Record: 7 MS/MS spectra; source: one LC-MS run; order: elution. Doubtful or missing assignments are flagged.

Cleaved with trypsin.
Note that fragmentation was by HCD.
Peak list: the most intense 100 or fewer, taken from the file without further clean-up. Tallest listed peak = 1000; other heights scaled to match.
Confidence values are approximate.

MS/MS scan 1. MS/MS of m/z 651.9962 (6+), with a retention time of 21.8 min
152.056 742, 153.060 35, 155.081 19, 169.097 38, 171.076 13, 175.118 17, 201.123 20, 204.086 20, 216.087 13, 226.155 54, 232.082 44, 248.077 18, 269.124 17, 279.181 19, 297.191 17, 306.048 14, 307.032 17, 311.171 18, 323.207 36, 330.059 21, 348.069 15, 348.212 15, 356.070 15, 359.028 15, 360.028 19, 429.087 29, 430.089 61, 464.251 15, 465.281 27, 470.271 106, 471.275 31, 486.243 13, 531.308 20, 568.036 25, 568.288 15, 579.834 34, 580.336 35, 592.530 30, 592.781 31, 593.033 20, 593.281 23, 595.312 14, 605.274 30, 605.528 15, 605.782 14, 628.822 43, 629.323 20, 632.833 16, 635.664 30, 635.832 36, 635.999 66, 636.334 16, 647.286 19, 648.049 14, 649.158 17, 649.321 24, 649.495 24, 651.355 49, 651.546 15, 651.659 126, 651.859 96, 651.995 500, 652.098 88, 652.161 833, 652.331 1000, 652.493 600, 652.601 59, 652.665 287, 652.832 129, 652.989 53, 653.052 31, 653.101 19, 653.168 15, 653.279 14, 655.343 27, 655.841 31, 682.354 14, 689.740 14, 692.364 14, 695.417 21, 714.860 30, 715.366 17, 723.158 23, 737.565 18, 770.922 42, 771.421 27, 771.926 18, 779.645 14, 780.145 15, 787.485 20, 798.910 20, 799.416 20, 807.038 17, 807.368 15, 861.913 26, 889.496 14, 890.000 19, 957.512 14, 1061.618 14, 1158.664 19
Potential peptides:
1. KPAPAPPKPGNPPPGHPGGQSSSGTSQHPPSLS[+79.9663]PKPPTR (prob. 0.70)
2. KPAPAPPKPGNPPPGHPGGQSSSGTSQHPPS[+79.9663]LSPKPPTR (prob. 0.20)
Same sequence; the site is what is uncertain.
Assigned peaks for the leading candidate: 175.118 y1 | 470.271 y4 | 695.417 y6 | 348.212 y6 2+ | 628.822 y11 2+ | 226.155 b2 | 297.191 b3 | 465.281 b5 | 787.485 b8 | 770.922 b16 2+ | 531.308 y10-H3PO4 2+ | 1158.664 y11-H3PO4 | 579.834 y11-H3PO4 2+ | 279.181 b3-H2O | 635.664 p-H3PO4 6+ | 649.158 p-NH3 6+ | 651.995 p 6+ | 471.275 y4 iso1 | 580.336 y11-H3PO4 2+ iso1 | 629.323 y11 2+ iso1 | 635.832 p-H3PO4 6+ iso1 | 635.999 p-H3PO4 6+ iso2 | 649.321 p-NH3 6+ iso1 | 652.161 p 6+ iso1 | 652.331 p 6+ iso2 | 652.493 p 6+ iso3 | 771.421 b16 2+ iso1 | 771.926 b16 2+ iso2

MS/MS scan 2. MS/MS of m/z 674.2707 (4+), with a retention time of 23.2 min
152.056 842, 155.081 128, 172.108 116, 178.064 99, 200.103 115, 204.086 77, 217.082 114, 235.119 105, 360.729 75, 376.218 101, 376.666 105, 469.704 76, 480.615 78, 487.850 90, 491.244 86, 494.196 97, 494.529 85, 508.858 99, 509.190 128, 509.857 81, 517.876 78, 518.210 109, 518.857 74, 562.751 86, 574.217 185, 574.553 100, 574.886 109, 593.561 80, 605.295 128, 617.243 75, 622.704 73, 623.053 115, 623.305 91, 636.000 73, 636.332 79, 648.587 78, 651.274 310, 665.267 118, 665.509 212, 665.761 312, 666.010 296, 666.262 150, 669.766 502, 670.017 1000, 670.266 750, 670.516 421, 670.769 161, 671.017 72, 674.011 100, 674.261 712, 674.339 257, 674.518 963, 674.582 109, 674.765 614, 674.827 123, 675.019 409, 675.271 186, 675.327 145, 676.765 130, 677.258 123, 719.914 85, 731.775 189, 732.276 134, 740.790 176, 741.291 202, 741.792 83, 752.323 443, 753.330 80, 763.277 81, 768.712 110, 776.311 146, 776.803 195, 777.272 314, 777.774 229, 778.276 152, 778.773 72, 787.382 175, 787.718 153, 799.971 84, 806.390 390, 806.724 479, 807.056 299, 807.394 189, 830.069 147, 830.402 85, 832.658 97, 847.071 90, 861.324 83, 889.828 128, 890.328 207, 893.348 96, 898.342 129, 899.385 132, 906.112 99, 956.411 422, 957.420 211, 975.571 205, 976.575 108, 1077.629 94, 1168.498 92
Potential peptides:
1. QAVC[+57.0215]C[+57.0215]EDHIHC[+57.0215]C[+57.0215]PAGFTC[+57.0215]DTQK (prob. 0.90)
Backbone bonds with an ion: 8 of 21
Assigned peaks: 376.218 y3 | 491.244 y4 | 651.274 y5 | 752.323 y6 | 376.666 y6 2+ | 899.385 y7 | 956.411 y8 | 562.751 y10 2+ | 200.103 b2 | 898.342 b15 2+ | 469.704 y8-H2O 2+ | 617.243 b10-NH3 2+ | 777.272 b12-NH3 2+ | 861.324 b14-NH3 2+ | 889.828 b15-NH3 2+ | 172.108 a2 | 669.766 p-H2O 4+ | 670.017 p-NH3 4+ | 670.266 p-NH3 4+ iso1 | 670.516 p-NH3 4+ iso2 | 670.769 p-NH3 4+ iso3 | 753.330 y6 iso1 | 777.774 b12-NH3 2+ iso1 | 778.276 b12-NH3 2+ iso2 | 778.773 b12-NH3 2+ iso3 | 890.328 b15-NH3 2+ iso1 | 957.420 y8 iso1

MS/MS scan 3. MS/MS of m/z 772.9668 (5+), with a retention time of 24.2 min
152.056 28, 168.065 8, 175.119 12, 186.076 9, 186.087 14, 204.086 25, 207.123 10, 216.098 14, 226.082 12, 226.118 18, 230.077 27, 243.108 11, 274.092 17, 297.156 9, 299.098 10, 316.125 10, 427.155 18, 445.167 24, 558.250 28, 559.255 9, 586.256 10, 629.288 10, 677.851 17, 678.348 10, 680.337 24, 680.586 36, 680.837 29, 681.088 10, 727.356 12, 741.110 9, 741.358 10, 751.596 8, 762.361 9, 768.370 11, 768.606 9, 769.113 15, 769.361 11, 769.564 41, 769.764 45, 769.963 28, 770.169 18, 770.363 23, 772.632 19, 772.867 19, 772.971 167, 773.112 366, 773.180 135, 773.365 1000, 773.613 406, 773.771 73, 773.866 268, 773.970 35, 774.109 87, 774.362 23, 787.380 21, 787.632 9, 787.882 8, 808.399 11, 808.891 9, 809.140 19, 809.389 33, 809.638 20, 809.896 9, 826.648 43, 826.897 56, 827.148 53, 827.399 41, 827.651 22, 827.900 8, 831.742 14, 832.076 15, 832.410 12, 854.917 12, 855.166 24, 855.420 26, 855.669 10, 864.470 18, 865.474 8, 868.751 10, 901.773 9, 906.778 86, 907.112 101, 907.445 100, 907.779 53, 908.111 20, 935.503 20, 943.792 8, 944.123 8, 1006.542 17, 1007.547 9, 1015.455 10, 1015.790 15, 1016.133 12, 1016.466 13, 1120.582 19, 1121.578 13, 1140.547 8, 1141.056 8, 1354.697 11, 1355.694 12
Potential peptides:
1. NN[+0.9840]SQIASGQNQPQAAAGSHQLSMGQPHNAAGPSPHTLR (prob. 0.55)
2. N[+0.9840]NSQIASGQNQPQAAAGSHQLSMGQPHNAAGPSPHTLR (prob. 0.45)
Same sequence; the site is what is uncertain.
Assigned peaks for the leading candidate: 175.119 y1 | 864.470 y8 | 935.503 y9 | 1006.542 y10 | 1120.582 y11 | 1354.697 y13 | 677.851 y13 2+ | 1140.547 y22 2+ | 831.742 y25 3+ | 906.778 y27 3+ | 230.077 b2 | 445.167 b4 | 558.250 b5 | 629.288 b6 | 299.098 b3-H2O | 427.155 b4-H2O | 769.361 p-H2O 5+ | 769.564 p-NH3 5+ | 772.971 p 5+ | 216.098 internal ASG | 226.118 internal AGP | 297.156 internal PQA | 559.255 b5 iso1 | 678.348 y13 2+ iso1 | 769.764 p-NH3 5+ iso1 | 769.963 p-NH3 5+ iso2 | 770.169 p-NH3 5+ iso3 | 832.076 y25 3+ iso1 | 832.410 y25 3+ iso2 | 865.474 y8 iso1 | 907.112 y27 3+ iso1 | 907.445 y27 3+ iso2 | 907.779 y27 3+ iso3 | 1007.547 y10 iso1 | 1121.578 y11 iso1 | 1141.056 y22 2+ iso1 | 1355.694 y13 iso1

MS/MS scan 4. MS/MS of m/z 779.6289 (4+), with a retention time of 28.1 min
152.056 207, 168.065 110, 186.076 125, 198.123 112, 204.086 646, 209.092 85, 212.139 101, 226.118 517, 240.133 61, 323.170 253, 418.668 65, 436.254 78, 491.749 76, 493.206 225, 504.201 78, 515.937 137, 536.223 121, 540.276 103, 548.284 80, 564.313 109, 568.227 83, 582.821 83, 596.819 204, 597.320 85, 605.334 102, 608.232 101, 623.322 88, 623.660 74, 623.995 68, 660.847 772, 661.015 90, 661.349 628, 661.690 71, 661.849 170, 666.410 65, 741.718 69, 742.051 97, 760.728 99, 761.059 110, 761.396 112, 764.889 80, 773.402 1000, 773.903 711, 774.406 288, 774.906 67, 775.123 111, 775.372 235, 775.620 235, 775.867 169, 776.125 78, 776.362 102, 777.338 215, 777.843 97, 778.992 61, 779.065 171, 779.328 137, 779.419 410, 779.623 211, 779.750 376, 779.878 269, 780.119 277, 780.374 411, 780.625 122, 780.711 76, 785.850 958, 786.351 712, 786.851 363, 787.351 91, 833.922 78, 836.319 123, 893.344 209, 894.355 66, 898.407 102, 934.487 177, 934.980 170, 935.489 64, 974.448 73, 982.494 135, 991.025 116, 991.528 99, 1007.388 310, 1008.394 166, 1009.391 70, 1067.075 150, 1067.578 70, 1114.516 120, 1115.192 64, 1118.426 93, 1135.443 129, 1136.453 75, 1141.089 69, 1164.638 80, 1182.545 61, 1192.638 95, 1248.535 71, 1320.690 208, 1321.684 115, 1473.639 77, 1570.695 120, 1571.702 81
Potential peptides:
1. DKVERPEAGPLQPQPPQIQNGPMN[+0.9840]GC[+57.0215]EK (prob. 0.98)
Backbone bonds with an ion: 13 of 27
Assigned peaks: 493.206 y4 | 608.232 y5 | 836.319 y7 | 418.668 y7 2+ | 893.344 y8 | 1007.388 y9 | 504.201 y9 2+ | 1135.443 y10 | 568.227 y10 2+ | 1248.535 y11 | 1473.639 y13 | 1570.695 y14 | 785.850 y14 2+ | 898.407 y16 2+ | 982.494 b9 | 491.749 b9 2+ | 540.276 b10 2+ | 1192.638 b11 | 596.819 b11 2+ | 1320.690 b12 | 660.847 b12 2+ | 773.402 b14 2+ | 515.937 b14 3+ | 548.284 b15 3+ | 934.487 b17 2+ | 623.322 b17 3+ | 991.025 b18 2+ | 661.015 b18 3+ | 741.718 b20 3+ | 760.728 b21 3+ | 1118.426 y10-NH3 | 777.338 y14-NH3 2+ | 226.118 b2-H2O | 764.889 b14-NH3 2+ | 1164.638 a11 | 775.123 p-H2O 4+ | 775.372 p-NH3 4+ | 779.623 p 4+ | 323.170 internal PQP | 436.254 internal PLQP | 564.313 internal PLQPQ | 597.320 b11 2+ iso1 | 623.660 b17 3+ iso1 | 623.995 b17 3+ iso2 | 661.349 b12 2+ iso1 | 661.849 b12 2+ iso2 | 742.051 b20 3+ iso1 | 761.059 b21 3+ iso1 | 761.396 b21 3+ iso2 | 773.903 b14 2+ iso1 | 774.406 b14 2+ iso2 | 774.906 b14 2+ iso3 | 775.620 p-NH3 4+ iso1 | 775.867 p-NH3 4+ iso2 | 776.125 p-NH3 4+ iso3 | 777.843 y14-NH3 2+ iso1 | 779.878 p 4+ iso1 | 786.351 y14 2+ iso1 | 786.851 y14 2+ iso2 | 787.351 y14 2+ iso3 | 894.355 y8 iso1 | 934.980 b17 2+ iso1 | 935.489 b17 2+ iso2 | 991.528 b18 2+ iso1 | 1008.394 y9 iso1 | 1009.391 y9 iso2 | 1136.453 y10 iso1 | 1321.684 b12 iso1 | 1571.702 y14 iso1

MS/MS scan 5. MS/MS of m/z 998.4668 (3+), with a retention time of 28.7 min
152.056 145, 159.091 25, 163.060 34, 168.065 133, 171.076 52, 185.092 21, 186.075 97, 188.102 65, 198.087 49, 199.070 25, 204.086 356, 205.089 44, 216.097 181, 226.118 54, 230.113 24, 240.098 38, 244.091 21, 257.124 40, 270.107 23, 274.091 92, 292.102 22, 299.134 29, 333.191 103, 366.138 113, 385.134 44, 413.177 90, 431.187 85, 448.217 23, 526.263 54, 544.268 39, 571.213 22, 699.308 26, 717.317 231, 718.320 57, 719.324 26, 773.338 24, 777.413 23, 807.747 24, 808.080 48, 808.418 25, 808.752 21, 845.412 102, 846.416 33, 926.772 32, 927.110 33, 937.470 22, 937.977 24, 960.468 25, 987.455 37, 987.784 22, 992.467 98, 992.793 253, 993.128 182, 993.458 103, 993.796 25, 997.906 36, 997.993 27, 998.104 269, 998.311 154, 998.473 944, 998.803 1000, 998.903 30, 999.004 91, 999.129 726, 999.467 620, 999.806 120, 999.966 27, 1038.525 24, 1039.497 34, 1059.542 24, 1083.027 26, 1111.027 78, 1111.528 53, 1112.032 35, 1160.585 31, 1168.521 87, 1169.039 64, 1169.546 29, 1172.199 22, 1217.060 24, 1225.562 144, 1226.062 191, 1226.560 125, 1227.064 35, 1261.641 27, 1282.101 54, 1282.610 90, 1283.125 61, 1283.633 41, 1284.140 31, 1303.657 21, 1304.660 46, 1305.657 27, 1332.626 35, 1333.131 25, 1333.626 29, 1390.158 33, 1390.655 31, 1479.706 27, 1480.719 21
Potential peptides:
1. NTNTINN[+0.9840]GTQQQAQSMTTTIKPGDDWK (prob. 0.95)
Backbone bonds with an ion: 13 of 26
Assigned peaks: 333.191 y2 | 448.217 y3 | 717.317 y6 | 845.412 y7 | 1059.542 y9 | 1160.585 y10 | 1261.641 y11 | 1479.706 y13 | 1111.027 y20 2+ | 1225.562 y22 2+ | 1282.101 y23 2+ | 1332.626 y24 2+ | 926.772 y25 3+ | 216.097 b2 | 431.187 b4 | 544.268 b5 | 773.338 b7 | 699.308 y6-H2O | 198.087 b2-H2O | 199.070 b2-NH3 | 413.177 b4-H2O | 526.263 b5-H2O | 188.102 a2 | 992.467 p-H2O 3+ | 992.793 p-NH3 3+ | 230.113 internal TQ | 257.124 internal QQ | 270.107 internal PGD | 385.134 internal PGDD | 571.213 internal PGDDW | 159.091 imm. W | 718.320 y6 iso1 | 719.324 y6 iso2 | 846.416 y7 iso1 | 927.110 y25 3+ iso1 | 993.128 p-NH3 3+ iso1 | 993.458 p-NH3 3+ iso2 | 993.796 p-NH3 3+ iso3 | 1111.528 y20 2+ iso1 | 1112.032 y20 2+ iso2 | 1226.062 y22 2+ iso1 | 1226.560 y22 2+ iso2 | 1227.064 y22 2+ iso3 | 1282.610 y23 2+ iso1 | 1333.131 y24 2+ iso1 | 1333.626 y24 2+ iso2 | 1480.719 y13 iso1

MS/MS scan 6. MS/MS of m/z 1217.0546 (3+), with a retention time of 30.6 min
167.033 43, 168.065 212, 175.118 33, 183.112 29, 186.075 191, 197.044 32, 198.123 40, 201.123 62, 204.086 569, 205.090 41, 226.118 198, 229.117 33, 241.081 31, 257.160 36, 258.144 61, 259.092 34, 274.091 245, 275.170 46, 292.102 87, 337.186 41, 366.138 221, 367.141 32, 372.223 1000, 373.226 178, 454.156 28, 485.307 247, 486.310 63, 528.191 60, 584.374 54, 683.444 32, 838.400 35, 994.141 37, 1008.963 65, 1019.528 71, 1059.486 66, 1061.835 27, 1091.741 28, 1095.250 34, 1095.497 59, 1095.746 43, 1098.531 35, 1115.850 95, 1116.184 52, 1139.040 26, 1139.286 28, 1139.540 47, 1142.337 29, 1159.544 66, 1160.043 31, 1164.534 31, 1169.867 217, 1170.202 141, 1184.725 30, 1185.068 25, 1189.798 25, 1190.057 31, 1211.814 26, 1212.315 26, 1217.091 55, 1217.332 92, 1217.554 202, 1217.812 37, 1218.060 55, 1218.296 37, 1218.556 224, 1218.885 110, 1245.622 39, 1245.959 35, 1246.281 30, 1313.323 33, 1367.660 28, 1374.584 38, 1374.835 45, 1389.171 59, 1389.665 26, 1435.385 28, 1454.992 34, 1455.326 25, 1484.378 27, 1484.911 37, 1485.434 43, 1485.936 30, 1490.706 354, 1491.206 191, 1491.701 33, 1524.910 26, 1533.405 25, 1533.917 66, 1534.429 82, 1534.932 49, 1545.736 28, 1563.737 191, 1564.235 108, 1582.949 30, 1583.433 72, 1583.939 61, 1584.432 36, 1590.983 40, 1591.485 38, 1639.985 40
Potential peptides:
1. EVEEDS[+79.9663]EDEEM[+15.9949]S[+79.9663]EDEEDDS[+79.9663]S[+79.9663]GEEVVIPQK (prob. 0.85)
2. something unlisted (prob. 0.15)
Backbone bonds with an ion: 7 of 28
Assigned peaks: 275.170 y2 | 372.223 y3 | 485.307 y4 | 584.374 y5 | 683.444 y6 | 229.117 b2 | 1142.337 b9 | 257.160 y2-H2O | 258.144 y2-NH3 | 201.123 a2 | 373.226 y3 iso1 | 486.310 y4 iso1

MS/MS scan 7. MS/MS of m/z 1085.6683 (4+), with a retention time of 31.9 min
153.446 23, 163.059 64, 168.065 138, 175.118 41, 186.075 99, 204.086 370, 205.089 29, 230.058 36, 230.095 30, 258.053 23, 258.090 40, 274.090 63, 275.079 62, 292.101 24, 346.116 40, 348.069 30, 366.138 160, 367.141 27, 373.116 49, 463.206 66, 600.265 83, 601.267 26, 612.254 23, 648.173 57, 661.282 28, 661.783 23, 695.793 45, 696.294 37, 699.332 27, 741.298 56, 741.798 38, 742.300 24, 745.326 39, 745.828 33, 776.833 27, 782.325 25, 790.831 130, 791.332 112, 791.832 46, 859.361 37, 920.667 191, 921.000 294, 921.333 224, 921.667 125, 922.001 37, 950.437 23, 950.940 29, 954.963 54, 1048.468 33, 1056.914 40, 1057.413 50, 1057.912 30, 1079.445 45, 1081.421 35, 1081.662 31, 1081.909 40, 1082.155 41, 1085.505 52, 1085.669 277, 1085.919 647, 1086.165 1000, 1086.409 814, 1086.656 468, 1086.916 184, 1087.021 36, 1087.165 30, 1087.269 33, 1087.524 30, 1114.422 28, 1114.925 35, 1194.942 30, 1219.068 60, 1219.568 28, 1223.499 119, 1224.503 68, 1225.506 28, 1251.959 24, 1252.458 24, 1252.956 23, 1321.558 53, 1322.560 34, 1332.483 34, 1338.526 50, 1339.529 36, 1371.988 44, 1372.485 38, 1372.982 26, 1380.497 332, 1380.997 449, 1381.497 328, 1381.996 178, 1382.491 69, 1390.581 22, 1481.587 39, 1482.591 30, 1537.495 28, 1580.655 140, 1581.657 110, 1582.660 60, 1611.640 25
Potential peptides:
1. C[+57.0215]NAGFFHTLSGEC[+57.0215]VPC[+57.0215]DC[+57.0215]N[+0.9840]GNSNEC[+57.0215]LDGSGYC[+57.0215]VHC[+57.0215]QR (prob. 0.95)
Backbone bonds with an ion: 17 of 36
Assigned peaks: 175.118 y1 | 463.206 y3 | 600.265 y4 | 699.332 y5 | 859.361 y6 | 1079.445 y8 | 1223.499 y10 | 612.254 y10 2+ | 1338.526 y11 | 1611.640 y13 | 1251.959 y21 2+ | 1380.497 y23 2+ | 920.667 y23 3+ | 275.079 b2 | 346.116 b3 | 1048.468 b9 | 1321.558 b12 | 661.282 b12 2+ | 1481.587 b13 | 741.298 b13 2+ | 1580.655 b14 | 790.831 b14 2+ | 1114.422 b19 2+ | 1371.988 y23-NH3 2+ | 258.053 b2-NH3 | 782.325 b14-NH3 2+ | 1085.669 p 4+ | 230.095 internal PC[+57.0215]-CO | 258.090 internal PC[+57.0215] | 373.116 internal PC[+57.0215]D | 648.173 internal PC[+57.0215]DC[+57.0215]N[+0.9840] | 601.267 y4 iso1 | 661.783 b12 2+ iso1 | 741.798 b13 2+ iso1 | 742.300 b13 2+ iso2 | 791.332 b14 2+ iso1 | 791.832 b14 2+ iso2 | 921.000 y23 3+ iso1 | 921.333 y23 3+ iso2 | 921.667 y23 3+ iso3 | 1085.919 p 4+ iso1 | 1086.165 p 4+ iso2 | 1086.409 p 4+ iso3 | 1114.925 b19 2+ iso1 | 1224.503 y10 iso1 | 1225.506 y10 iso2 | 1252.458 y21 2+ iso1 | 1252.956 y21 2+ iso2 | 1322.560 b12 iso1 | 1339.529 y11 iso1 | 1372.485 y23-NH3 2+ iso1 | 1372.982 y23-NH3 2+ iso2 | 1380.997 y23 2+ iso1 | 1381.497 y23 2+ iso2 | 1381.996 y23 2+ iso3 | 1482.591 b13 iso1 | 1581.657 b14 iso1 | 1582.660 b14 iso2